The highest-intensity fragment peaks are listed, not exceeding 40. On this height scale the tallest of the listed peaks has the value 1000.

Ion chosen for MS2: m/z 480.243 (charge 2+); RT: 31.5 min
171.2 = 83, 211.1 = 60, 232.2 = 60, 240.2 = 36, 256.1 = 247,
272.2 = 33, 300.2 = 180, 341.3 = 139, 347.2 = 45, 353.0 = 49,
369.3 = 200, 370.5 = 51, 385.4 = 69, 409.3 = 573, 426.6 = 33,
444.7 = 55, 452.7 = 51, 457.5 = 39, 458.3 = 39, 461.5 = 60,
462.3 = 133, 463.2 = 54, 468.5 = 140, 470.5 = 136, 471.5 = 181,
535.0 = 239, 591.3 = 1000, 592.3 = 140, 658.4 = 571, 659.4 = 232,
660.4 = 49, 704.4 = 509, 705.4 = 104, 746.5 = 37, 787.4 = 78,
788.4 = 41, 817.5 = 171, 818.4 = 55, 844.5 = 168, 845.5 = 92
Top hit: AALIDEDGR (prob. 99%)
Modified residues: none
Calculated mass: 958.4720 Da
Share of listed intensity explained: 56%
Backbone bonds with an ion: 6 of 8
Neutral mass: 958.471 Da
Order taken from the database: D5-E6, G8-R9
What each peak is: 232.2 -> y2, 256.1 -> b3, 341.3 -> a4, 347.2 -> y3, 369.3 -> b4, 409.3 -> y7++, 444.7 -> y8++, 458.3 -> y4-H2O, 471.5 -> parent-H2O++, 591.3 -> y5, 592.3 -> y5 13C, 704.4 -> y6, 705.4 -> y6 13C, 817.5 -> y7, 818.4 -> y7 13C

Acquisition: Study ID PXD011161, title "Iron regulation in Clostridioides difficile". Sampled organism(s): Clostridioides difficile 050-P50-2011. Cells lysed by sonication in urea/thiourea/CHAPS buffer, acetone precipitation, SDS-PAGE with lanes cut into 10 slices, in-gel trypsin digestion; nanoLC (self-packed C18, 80 min acetic acid/acetonitrile gradient) on an Orbitrap Elite. Sample details: material: cells (cytoplasmic proteome); genotype: wild type; treatment: low iron; dose: 0.2 µM iron; time: exponential growth phase; medium: Clostridium difficile minimal medium (CDMM). The protease used was trypsin. Instrument = LTQ Orbitrap Elite; fragmentation = CID. Fragment masses are of low resolution, good to about 0.5 m/z.